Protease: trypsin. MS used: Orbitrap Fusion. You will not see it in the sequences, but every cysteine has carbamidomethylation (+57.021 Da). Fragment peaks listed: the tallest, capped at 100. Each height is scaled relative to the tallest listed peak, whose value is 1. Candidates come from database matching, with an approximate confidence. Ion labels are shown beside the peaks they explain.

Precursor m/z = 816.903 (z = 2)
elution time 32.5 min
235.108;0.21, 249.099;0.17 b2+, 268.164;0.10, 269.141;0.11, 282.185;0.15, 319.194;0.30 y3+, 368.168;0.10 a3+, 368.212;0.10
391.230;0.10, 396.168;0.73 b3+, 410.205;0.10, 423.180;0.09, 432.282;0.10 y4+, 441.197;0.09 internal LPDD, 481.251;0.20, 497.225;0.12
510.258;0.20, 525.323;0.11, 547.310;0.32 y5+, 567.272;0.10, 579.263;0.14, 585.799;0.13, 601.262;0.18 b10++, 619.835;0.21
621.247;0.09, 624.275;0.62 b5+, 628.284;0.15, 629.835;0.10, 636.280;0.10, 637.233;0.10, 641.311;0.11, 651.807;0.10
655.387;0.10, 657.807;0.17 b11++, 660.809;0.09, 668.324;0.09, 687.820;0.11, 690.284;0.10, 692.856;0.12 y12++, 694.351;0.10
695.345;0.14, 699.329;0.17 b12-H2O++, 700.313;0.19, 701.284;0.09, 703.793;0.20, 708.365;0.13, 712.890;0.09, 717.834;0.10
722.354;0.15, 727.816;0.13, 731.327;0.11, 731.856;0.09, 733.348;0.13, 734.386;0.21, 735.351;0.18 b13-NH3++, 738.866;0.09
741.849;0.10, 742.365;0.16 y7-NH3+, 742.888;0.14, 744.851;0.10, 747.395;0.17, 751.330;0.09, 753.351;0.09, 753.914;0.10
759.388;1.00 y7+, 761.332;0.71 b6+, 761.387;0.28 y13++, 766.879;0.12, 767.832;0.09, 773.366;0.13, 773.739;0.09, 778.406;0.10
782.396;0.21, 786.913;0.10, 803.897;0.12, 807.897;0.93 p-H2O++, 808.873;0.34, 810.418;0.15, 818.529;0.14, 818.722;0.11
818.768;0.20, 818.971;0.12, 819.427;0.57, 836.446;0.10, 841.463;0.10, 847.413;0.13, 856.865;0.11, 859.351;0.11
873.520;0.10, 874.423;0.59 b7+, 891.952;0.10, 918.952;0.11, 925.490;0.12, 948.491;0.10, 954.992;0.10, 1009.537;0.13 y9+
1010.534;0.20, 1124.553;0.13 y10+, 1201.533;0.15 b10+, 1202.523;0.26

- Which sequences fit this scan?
  [Gln->pyro-Glu]-QHFIDHLPDDITAK, probability 99%